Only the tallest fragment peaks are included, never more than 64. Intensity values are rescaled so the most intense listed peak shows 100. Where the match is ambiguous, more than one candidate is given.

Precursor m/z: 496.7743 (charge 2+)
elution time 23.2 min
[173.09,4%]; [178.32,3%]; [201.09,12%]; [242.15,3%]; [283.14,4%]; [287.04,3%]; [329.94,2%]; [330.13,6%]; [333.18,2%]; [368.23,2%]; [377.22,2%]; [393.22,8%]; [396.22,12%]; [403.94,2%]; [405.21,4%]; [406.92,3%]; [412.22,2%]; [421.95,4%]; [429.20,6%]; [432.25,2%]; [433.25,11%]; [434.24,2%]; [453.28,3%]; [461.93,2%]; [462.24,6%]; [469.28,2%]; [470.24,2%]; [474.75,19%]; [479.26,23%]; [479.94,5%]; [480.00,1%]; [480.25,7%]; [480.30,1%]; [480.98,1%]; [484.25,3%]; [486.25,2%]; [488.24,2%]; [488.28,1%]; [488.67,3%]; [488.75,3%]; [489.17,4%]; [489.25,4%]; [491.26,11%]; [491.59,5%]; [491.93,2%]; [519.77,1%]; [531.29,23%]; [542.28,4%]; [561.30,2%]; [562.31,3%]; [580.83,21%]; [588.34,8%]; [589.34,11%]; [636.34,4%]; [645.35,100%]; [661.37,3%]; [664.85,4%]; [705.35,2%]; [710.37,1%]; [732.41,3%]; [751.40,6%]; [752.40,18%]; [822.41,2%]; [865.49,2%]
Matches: {"GAIYGVVADK": "probable"}
Modified residues: none
Precursor error: +0.2 ppm
Bond coverage: 5 of 9
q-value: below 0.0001
Taxon: Staphylococcus aureus
Neutral mass: 991.534 Da
Interpreted peaks:
[173.09,4%] "?"; [178.32,3%] "?"; [201.09,12%] "?"; [242.15,3%] "b3"; [283.14,4%] "?"; [287.04,3%] "?"; [329.94,2%] "?"; [330.13,6%] "?"; [333.18,2%] "y3"; [368.23,2%] "?"; [377.22,2%] "a4"; [393.22,8%] "?"; [396.22,12%] "?"; [403.94,2%] "?"; [405.21,4%] "b4"; [406.92,3%] "?"; [412.22,2%] "?"; [421.95,4%] "?"; [429.20,6%] "?"; [432.25,2%] "y4"; [433.25,11%] "?"; [434.24,2%] "a5"; [453.28,3%] "?"; [461.93,2%] "?"; [462.24,6%] "b5"; [469.28,2%] "?"; [470.24,2%] "?"; [474.75,19%] "?"; [479.26,23%] "?"; [479.94,5%] "?"; [480.00,1%] "?"; [480.25,7%] "?"; [480.30,1%] "?"; [480.98,1%] "?"; [484.25,3%] "?"; [486.25,2%] "?"; [488.24,2%] "?"; [488.28,1%] "?"; [488.67,3%] "?"; [488.75,3%] "?"; [489.17,4%] "?"; [489.25,4%] "?"; [491.26,11%] "?"; [491.59,5%] "?"; [491.93,2%] "?"; [519.77,1%] "?"; [531.29,23%] "?"; [542.28,4%] "?"; [561.30,2%] "b6"; [562.31,3%] "?"; [580.83,21%] "?"; [588.34,8%] "y6"; [589.34,11%] "?"; [636.34,4%] "?"; [645.35,100%] "?"; [661.37,3%] "?"; [664.85,4%] "?"; [705.35,2%] "?"; [710.37,1%] "?"; [732.41,3%] "?"; [751.40,6%] "y7"; [752.40,18%] "?"; [822.41,2%] "?"; [865.49,2%] "?"

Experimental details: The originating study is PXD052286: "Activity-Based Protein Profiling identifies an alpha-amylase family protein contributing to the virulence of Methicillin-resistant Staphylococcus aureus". Taxonomy: Staphylococcus aureus. Digestion: trypsin. How were the spectra acquired? On LTQ Orbitrap, using CID.